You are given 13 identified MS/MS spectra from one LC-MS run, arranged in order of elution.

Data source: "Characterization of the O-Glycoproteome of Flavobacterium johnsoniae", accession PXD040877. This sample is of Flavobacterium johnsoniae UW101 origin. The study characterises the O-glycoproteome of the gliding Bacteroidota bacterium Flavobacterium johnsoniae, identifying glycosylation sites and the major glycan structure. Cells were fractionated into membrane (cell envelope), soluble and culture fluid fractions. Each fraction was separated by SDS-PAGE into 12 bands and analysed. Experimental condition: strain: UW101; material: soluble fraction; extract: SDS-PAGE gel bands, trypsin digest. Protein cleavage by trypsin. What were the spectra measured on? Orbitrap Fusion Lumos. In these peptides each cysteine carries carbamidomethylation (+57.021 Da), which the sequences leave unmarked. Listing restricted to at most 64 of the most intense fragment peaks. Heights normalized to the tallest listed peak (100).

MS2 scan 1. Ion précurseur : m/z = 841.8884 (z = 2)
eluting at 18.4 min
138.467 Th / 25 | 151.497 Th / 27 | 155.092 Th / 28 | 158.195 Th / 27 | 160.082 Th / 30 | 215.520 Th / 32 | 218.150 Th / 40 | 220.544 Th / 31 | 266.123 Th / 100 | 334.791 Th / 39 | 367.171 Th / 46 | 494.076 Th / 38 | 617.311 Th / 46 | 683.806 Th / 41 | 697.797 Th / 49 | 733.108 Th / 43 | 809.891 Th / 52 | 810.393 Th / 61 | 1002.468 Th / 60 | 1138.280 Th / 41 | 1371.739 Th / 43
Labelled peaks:
y2	218.150
b2	266.123
b3	367.171
b5	617.311
b12++	697.797
y10-CH4SO	1002.468
precursor-CH4SO++	809.891
precursor-CH4SO++ isotope	810.393
Interpretation: HQTHIVEDEM(ox)TGAAK (very likely)
Observed mass: 1681.762 Da | Stretches of unproven order: H1-Q2, H4-I5, V6-G12, A14-K15

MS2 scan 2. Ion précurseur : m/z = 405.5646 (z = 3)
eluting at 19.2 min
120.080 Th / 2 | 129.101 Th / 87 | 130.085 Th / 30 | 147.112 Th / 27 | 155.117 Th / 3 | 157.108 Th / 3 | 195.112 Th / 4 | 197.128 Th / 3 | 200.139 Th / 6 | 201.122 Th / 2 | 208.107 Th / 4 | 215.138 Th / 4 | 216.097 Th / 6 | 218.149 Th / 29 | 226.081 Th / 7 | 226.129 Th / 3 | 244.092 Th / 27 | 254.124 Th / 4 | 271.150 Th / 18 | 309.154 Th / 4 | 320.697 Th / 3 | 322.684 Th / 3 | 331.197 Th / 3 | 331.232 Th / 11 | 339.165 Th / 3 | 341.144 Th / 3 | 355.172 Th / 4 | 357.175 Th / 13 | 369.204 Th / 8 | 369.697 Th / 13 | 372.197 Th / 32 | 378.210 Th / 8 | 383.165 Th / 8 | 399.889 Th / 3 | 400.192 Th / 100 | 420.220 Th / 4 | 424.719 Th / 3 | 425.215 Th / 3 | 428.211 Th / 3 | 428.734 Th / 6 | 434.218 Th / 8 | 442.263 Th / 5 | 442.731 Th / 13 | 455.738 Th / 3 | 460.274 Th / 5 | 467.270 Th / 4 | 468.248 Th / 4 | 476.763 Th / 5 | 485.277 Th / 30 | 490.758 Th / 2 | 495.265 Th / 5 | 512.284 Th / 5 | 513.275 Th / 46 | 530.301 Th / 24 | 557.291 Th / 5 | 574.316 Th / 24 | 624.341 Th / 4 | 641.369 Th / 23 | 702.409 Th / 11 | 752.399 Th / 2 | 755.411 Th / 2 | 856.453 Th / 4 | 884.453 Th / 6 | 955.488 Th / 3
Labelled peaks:
y1	147.112
y2	218.149
y3	331.232
y4	460.274
y5	574.316
y6	702.409
b2	271.150
b3	400.192
b4	513.275
b5	641.369
b6	755.411
b6++	378.210
b7	884.453
b7++	442.731
y1-H2O	129.101
y1-NH3	130.085
y2-H2O	200.139
y2-NH3	201.122
y4-H2O	442.263
y5-NH3	557.291
b2-NH3	254.124
b3-NH3	383.165
b4-H2O	495.265
b5-NH3	624.341
b6-H2O++	369.204
b6-NH3++	369.697
b7-NH3++	434.218
b8-NH3++	490.758
a3	372.197
a4	485.277
a7	856.453
precursor-NH3+++	399.889
int. NE-CO	216.097
int. NE-H2O	226.081
int. NE	244.092
int. NEL-H2O	339.165
int. NEL	357.175
int. NEIA	428.211
Interpretation: RNELKNEIAK (near certain)
Observed mass: 1213.672 Da | Stretches of unproven order: R1-N2

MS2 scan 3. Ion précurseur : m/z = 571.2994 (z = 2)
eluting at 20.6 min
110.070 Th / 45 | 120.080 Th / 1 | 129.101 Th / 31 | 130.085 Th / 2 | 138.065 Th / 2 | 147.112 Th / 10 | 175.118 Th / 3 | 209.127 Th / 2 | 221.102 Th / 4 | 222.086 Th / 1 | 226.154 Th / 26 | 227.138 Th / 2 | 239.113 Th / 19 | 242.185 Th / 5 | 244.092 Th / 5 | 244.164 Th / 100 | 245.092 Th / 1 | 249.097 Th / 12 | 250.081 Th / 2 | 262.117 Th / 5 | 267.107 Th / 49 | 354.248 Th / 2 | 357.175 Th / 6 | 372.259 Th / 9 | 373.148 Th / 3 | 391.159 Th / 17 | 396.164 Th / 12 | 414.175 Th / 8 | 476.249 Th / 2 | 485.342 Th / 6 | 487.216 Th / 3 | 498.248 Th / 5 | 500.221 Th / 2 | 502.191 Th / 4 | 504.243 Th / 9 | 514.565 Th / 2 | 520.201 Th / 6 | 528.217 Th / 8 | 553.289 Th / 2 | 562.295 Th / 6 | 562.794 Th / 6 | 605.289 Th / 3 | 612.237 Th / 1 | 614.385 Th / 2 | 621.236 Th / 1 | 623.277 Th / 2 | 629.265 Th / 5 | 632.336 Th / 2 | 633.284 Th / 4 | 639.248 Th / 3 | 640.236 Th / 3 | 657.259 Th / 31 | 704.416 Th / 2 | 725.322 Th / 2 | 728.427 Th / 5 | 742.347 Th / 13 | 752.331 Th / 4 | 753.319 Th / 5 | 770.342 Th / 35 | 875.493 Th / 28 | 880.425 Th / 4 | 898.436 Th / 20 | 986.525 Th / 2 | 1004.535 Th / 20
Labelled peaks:
y1	147.112
y2	244.164
y3	372.259
y4	485.342
y5	614.385
y6	728.427
y7	875.493
y8	1004.535
b2	267.107
b3	414.175
b4	528.217
b5	657.259
b6	770.342
b7	898.436
b8++	498.248
y1-H2O	129.101
y1-NH3	130.085
y2-H2O	226.154
y2-NH3	227.138
y3-H2O	354.248
y8-H2O	986.525
b2-H2O	249.097
b3-H2O	396.164
b5-H2O	639.248
b5-NH3	640.236
b6-H2O	752.331
b6-NH3	753.319
b7-H2O	880.425
a2	239.113
a4	500.221
a5	629.265
a6	742.347
precursor-H2O++	562.295
int. LK	242.185
int. NE	244.092
int. FN	262.117
int. NEL	357.175
int. EFN-H2O	373.148
int. EFN	391.159
int. FNEL	504.243
int. EFNE	520.201
immonium H	110.070
immonium F	120.080
precursor-H2O++ isotope	562.794
Interpretation: HEFNELKPK (near certain)
Observed mass: 1140.584 Da | Stretches of unproven order: none

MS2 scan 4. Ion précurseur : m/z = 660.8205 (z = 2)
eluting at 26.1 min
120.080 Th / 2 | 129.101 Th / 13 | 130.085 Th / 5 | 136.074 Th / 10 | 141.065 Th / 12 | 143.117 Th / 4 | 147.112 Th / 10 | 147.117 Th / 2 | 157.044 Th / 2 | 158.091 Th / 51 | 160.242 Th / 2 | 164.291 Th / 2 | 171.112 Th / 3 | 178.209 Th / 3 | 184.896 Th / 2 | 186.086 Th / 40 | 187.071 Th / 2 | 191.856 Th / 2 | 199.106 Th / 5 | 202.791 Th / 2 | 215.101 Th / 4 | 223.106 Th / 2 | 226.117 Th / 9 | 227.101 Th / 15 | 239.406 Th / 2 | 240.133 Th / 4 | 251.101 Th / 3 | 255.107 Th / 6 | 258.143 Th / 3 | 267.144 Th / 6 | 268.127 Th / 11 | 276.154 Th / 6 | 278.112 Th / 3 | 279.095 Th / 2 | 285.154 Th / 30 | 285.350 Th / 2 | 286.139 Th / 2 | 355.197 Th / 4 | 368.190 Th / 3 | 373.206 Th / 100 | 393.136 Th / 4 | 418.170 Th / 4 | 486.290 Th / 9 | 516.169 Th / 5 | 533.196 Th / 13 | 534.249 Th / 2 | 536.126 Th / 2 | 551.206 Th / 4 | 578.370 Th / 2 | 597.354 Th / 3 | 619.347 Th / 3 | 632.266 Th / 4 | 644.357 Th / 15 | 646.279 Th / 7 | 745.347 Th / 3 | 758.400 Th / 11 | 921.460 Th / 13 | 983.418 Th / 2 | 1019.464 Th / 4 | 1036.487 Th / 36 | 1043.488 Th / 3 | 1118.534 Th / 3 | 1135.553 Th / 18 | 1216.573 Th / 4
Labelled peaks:
y1	147.112
y2	276.154
y3	373.206
y4	486.290
y6	644.357
y7	758.400
y8	921.460
y9	1036.487
y10	1135.553
b2	186.086
b3	285.154
y1-H2O	129.101
y1-NH3	130.085
y2-H2O	258.143
y3-H2O	355.197
y9-NH3	1019.464
y10-NH3	1118.534
b3-H2O	267.144
b3-NH3	268.127
a2	158.091
int. AV-CO	143.117
int. AV	171.112
int. PE-CO	199.106
int. VD	215.101
int. PE	227.101
int. DY-CO	251.101
int. YN	278.112
int. DY	279.095
int. AVD	286.139
int. DYN	393.136
immonium Y	136.074
Interpretation: NAVDYNGTIPEK (near certain)
Observed mass: 1319.626 Da | Stretches of unproven order: N1-A2, G7-T8

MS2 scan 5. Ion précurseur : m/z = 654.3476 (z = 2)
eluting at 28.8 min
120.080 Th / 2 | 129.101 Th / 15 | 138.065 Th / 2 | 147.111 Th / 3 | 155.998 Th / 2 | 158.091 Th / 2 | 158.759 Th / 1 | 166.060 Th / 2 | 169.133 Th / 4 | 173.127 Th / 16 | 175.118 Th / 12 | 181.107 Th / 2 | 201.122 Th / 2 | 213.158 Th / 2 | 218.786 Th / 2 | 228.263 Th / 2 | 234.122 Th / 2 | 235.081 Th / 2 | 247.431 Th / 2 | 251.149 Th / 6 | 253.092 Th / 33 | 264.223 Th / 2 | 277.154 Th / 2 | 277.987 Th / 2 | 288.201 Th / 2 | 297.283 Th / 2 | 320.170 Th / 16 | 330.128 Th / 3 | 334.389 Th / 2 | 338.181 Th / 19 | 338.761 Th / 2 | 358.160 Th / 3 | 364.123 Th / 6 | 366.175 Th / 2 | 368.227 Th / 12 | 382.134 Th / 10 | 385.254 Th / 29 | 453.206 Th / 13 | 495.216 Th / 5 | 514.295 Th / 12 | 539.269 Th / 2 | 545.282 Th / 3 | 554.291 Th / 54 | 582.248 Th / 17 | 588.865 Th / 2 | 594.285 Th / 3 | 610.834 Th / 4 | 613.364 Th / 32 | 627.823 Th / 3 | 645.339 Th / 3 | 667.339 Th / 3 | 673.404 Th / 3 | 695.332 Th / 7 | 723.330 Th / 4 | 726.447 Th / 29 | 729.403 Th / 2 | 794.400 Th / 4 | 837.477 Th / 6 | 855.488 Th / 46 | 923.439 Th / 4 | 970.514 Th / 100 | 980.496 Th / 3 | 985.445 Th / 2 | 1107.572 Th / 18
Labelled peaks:
y1	175.118
y2	288.201
y3	385.254
y4	514.295
y5	613.364
y6	726.447
y7	855.488
y8	970.514
y9	1107.572
y9++	554.291
y10++	610.834
b2	201.122
b3	338.181
b4	453.206
b5	582.248
b6	695.332
b7	794.400
b8	923.439
y1-NH3	158.091
y3-NH3	368.227
y7-H2O	837.477
y9-H2O++	545.282
b3-H2O	320.170
a2	173.127
a6	667.339
precursor-H2O++	645.339
int. IV	213.158
int. LH	251.149
int. HD	253.092
int. DEI	358.160
int. HDE-H2O	364.123
int. LHD	366.175
int. HDE	382.134
int. LHDE	495.216
Interpretation: SLHDEIVEPLR (near certain)
Observed mass: 1306.681 Da | Stretches of unproven order: none

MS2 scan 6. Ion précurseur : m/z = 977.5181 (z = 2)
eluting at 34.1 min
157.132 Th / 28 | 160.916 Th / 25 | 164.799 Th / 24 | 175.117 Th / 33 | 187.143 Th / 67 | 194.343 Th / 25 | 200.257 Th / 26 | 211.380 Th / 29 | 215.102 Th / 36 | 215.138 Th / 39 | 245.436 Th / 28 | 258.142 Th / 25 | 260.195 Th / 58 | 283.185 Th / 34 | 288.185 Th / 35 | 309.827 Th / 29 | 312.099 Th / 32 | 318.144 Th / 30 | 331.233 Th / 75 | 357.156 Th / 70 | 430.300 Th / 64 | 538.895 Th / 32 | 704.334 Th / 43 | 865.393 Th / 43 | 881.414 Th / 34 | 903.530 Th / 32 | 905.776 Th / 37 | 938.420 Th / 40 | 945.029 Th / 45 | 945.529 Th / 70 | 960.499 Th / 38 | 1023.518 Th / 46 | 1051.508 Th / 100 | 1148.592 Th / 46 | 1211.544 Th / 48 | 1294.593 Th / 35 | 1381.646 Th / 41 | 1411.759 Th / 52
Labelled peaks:
y2	260.195
y3	331.233
y4	430.300
y8	903.530
y13	1411.759
b8	881.414
b9	938.420
b10	1051.508
b11	1211.544
b13-H2O++	704.334
a10	1023.518
Interpretation: IDQSVSHNGICLTVVAIK (very likely)
Observed mass: 1953.022 Da | Stretches of unproven order: I1-V5, S6-N8, L12-V14, I17-K18

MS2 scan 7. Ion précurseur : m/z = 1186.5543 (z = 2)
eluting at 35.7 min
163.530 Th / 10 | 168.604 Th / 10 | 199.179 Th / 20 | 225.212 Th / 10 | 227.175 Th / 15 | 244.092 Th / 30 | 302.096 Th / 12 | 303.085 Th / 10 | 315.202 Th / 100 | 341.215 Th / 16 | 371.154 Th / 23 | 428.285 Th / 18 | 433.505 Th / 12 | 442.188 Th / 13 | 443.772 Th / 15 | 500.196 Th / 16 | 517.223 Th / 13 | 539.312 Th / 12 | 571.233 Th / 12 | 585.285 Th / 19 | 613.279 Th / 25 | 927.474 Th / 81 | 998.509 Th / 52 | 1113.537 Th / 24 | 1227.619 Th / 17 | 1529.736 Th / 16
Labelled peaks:
y3	315.202
y4	428.285
y9	927.474
y10	998.509
y11	1113.537
b2	227.175
b3	341.215
b5	585.285
y5-H2O	539.312
a2	199.179
int. NE	244.092
int. EDG	302.096
int. PTGD	371.154
int. PTGDE	500.196
int. PTGDEL	613.279
Interpretation: LINEDGEEVM(ox)LDAPTGDELPAK (very likely)
Observed mass: 2371.094 Da | Stretches of unproven order: E4-D5, G6-L11, P14-E18, P20-K22

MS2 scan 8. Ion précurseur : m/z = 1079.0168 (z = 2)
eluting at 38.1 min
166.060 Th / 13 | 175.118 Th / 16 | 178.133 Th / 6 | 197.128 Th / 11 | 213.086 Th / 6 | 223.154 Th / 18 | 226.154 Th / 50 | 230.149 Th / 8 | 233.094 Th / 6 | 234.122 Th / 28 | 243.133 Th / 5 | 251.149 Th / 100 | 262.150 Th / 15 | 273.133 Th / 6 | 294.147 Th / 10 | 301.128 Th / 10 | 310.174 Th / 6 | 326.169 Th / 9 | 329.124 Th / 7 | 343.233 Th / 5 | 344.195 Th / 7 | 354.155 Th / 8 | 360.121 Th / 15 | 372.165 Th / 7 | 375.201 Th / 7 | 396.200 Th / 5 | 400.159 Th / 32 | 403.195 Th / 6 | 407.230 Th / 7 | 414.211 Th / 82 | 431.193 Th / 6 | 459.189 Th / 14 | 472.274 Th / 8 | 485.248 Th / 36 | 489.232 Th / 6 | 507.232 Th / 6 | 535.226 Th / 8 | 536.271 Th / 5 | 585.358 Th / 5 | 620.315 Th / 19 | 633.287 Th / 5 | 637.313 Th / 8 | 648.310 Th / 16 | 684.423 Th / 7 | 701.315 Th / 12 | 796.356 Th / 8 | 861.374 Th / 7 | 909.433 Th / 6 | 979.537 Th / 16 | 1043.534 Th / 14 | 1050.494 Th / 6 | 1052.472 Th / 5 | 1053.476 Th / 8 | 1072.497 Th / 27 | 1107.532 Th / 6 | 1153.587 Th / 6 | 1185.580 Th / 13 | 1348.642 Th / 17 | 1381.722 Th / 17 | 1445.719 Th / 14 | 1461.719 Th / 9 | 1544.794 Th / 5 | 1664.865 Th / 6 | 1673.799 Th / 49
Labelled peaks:
y2	294.147
y3	407.230
y4	536.271
y9	1107.532
b2	251.149
b3	414.211
b4	485.248
b5	648.310
b9	1050.494
y2-CH4SO	230.149
y3-CH4SO	343.233
y4-CH4SO	472.274
y5-CH4SO	585.358
y6-CH4SO	684.423
y9-CH4SO	1043.534
y13-CH4SO	1445.719
b3-H2O	396.200
a2	223.154
a5	620.315
int. PM(ox)D	360.121
int. HYA	372.165
int. PTGF	403.195
int. PM(ox)DV	459.189
int. HYAY	535.226
int. PM(ox)DVLE	701.315
Interpretation: LHYAYPTGFPM(ox)DVLELM(ox)K (very likely)
Observed mass: 2156.019 Da | Stretches of unproven order: L1-H2, P6-F9, P10-L14, M17-K18

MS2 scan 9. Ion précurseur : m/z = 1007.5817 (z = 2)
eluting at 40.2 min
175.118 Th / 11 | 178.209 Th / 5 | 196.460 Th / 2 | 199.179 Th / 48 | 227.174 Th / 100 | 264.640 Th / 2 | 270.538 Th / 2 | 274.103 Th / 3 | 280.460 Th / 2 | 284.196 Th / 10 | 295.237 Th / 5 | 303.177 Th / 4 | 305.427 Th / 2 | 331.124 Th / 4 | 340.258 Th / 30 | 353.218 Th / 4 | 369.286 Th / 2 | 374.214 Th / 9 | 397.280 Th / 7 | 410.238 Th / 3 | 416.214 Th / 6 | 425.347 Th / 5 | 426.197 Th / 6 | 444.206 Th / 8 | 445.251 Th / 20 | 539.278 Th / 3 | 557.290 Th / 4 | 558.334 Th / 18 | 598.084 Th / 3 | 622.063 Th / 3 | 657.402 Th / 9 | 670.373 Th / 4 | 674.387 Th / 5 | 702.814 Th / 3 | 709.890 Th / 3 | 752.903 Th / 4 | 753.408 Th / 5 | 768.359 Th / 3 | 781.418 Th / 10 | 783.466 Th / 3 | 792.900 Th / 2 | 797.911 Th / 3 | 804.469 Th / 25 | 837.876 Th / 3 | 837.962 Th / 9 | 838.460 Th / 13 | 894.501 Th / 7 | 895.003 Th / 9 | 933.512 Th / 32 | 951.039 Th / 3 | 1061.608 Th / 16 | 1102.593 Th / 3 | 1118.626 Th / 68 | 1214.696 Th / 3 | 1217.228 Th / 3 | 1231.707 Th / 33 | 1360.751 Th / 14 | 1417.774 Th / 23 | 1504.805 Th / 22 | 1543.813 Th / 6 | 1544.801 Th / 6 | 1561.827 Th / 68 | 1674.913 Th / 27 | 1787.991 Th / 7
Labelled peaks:
y1	175.118
y2	303.177
y3	374.214
y4	445.251
y5	558.334
y6	657.402
y7	804.469
y8	933.512
y9	1061.608
y10	1118.626
y11	1231.707
y12	1360.751
y13	1417.774
y14	1504.805
y14++	752.903
y15	1561.827
y15++	781.418
y16	1674.913
y16++	837.962
y17	1787.991
y17++	894.501
y18++	951.039
b2	227.174
b3	340.258
y15-H2O	1543.813
y15-NH3	1544.801
a2	199.179
int. SGE	274.103
int. LLG	284.196
int. GSGE	331.124
int. LLLG	397.280
y14++ isotope	753.408
y16++ isotope	838.460
y17++ isotope	895.003
Interpretation: ILLLGSGELGKEFVIAAQR (near certain)
Observed mass: 2013.149 Da | Stretches of unproven order: none

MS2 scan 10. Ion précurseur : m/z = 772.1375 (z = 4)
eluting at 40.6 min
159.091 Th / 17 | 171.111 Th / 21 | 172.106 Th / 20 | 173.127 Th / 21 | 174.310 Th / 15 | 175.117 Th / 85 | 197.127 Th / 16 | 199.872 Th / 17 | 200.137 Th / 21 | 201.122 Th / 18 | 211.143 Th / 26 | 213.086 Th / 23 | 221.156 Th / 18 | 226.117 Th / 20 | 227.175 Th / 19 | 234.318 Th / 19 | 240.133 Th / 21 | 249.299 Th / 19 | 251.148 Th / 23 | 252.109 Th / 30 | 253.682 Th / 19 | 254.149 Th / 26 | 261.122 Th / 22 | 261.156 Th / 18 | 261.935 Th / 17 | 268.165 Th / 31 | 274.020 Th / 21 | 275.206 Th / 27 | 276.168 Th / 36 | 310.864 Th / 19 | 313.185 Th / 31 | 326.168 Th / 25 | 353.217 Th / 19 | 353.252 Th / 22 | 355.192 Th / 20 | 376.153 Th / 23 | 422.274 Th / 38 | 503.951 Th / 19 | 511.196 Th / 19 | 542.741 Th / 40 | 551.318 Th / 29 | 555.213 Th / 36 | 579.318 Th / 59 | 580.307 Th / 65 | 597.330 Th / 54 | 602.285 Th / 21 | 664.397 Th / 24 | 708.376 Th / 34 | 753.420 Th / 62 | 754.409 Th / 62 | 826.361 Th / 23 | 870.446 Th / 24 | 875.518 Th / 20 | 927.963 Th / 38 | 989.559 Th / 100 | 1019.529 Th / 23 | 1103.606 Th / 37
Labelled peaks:
y2	275.206
y3	422.274
y4	551.318
y5	664.397
y8	989.559
y9	1103.606
b3	313.185
b6	597.330
b6-H2O	579.318
b6-NH3	580.307
a2	172.106
int. PID	326.168
int. IDM(ox)	376.153
Interpretation: QALLNGIADGTIDM(ox)ITSDHNPIDIEFKK (very likely)
Observed mass: 3084.521 Da | Stretches of unproven order: Q1-L3, L4-G6, I7-H19, P21-D23

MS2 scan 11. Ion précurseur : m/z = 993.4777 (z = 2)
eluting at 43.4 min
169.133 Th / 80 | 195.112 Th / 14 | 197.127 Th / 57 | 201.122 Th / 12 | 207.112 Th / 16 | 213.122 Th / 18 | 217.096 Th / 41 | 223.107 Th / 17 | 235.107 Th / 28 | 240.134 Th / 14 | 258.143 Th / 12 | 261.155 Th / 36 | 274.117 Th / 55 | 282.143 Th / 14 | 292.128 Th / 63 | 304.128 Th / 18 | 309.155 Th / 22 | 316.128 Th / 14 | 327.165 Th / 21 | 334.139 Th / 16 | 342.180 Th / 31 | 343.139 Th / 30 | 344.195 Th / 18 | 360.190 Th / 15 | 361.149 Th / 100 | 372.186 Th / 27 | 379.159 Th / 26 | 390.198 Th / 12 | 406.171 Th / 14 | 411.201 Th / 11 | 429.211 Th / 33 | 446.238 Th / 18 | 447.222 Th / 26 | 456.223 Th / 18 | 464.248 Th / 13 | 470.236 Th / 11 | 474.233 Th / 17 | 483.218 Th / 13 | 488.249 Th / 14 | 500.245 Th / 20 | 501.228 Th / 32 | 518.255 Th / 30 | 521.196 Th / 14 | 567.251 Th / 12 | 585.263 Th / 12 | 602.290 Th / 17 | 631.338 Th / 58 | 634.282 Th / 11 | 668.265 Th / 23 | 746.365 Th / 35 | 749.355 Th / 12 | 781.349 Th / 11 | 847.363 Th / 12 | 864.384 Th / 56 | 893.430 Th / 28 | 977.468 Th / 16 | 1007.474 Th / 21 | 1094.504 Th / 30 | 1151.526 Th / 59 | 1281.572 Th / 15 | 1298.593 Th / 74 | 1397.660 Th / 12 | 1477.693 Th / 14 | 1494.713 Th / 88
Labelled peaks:
y2	261.155
y3	390.198
y4	518.255
y5	631.338
y6	746.365
y7	893.430
y8	1007.474
y9	1094.504
y10	1151.526
y11	1298.593
y12	1397.660
y13	1494.713
b3	292.128
b4	379.159
y3-H2O	372.186
y4-H2O	500.245
y4-NH3	501.228
y11-NH3	1281.572
y13-NH3	1477.693
b3-H2O	274.117
b4-H2O	361.149
b5-H2O	474.233
int. PV-CO	169.133
int. PV	197.127
int. SL	201.122
int. SF-CO	207.112
int. SF-H2O	217.096
int. SF	235.107
int. PVF	344.195
int. FGSN	406.171
int. PVFGS	488.249
int. PVFGSN	602.290
Interpretation: GSFSLPVFGSNFDLQENK (near certain)
Observed mass: 1984.941 Da | Stretches of unproven order: G1-F3, N17-K18

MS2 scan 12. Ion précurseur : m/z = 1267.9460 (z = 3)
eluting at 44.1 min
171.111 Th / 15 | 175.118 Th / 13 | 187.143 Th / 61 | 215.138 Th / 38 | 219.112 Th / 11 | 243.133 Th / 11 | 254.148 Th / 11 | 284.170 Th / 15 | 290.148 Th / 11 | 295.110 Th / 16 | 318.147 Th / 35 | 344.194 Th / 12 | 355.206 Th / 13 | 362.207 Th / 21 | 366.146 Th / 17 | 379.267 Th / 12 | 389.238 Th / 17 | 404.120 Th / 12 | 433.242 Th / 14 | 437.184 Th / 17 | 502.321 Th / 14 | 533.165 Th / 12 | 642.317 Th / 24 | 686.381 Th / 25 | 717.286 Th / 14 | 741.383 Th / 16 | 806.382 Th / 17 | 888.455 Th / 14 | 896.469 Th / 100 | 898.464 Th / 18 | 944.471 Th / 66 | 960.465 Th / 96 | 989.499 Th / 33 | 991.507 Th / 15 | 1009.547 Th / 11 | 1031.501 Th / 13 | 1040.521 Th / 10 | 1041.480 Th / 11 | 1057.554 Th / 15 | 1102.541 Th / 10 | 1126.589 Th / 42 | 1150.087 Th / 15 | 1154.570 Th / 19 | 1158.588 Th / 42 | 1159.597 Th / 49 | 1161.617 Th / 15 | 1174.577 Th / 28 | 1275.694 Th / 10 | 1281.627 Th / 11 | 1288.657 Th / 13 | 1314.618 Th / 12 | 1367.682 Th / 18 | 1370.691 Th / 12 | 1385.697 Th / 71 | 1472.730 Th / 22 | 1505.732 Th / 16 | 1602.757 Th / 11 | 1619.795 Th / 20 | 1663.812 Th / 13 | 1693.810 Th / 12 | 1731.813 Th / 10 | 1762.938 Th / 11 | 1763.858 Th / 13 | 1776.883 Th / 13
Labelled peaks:
y2	284.170
y3	355.206
y6	642.317
y7	741.383
y8	888.455
y9	989.499
y11	1159.597
y12	1288.657
y13	1385.697
y14	1472.730
y15	1619.795
b2	215.138
b3	362.207
b4	433.242
b11	1174.577
b13	1370.691
y13-H2O	1367.682
y15-NH3	1602.757
b3-H2O	344.194
a2	187.143
int. FAA	290.148
Interpretation: TIFAAGNDDLRPVM(ox)SGVFFQFSPEGLTFVATDAHK (very likely)
Observed mass: 3800.816 Da | Stretches of unproven order: T1-I2, A5-R11, P12-V13, M14-Q20, G25-L26, A30-D32, H34-K35

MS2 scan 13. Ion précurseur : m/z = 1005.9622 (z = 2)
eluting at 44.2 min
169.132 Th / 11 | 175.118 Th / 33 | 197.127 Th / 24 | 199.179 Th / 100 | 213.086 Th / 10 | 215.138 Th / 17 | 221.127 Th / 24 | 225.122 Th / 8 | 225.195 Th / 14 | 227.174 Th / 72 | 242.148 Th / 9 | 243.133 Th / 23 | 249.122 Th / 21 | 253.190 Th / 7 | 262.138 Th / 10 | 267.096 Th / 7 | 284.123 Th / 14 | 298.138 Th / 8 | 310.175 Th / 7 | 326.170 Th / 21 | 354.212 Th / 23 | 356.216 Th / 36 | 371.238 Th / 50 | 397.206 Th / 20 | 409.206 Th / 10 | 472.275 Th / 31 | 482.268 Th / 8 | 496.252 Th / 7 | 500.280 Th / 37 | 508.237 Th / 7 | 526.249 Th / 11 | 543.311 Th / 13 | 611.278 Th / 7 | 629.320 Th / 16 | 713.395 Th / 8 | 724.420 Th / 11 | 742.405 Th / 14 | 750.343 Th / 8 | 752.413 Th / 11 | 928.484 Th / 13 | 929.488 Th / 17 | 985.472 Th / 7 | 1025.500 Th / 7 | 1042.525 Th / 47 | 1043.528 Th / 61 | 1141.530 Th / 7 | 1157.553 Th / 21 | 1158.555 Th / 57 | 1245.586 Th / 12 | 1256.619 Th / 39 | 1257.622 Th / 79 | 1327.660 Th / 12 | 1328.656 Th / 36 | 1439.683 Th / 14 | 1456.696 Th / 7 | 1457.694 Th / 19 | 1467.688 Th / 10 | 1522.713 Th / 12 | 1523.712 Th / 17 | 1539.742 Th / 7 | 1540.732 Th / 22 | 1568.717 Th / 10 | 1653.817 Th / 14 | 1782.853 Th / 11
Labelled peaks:
y2	310.175
y3	496.252
y4	611.278
y8	985.472
y10	1245.586
b2	249.122
a2	221.127
Interpretation: TFIQEM(ox)PYGGLFDWYK (very likely)
Observed mass: 2009.910 Da | Stretches of unproven order: T1-F2, I3-M6, P7-Y8, G9-F12, Y15-K16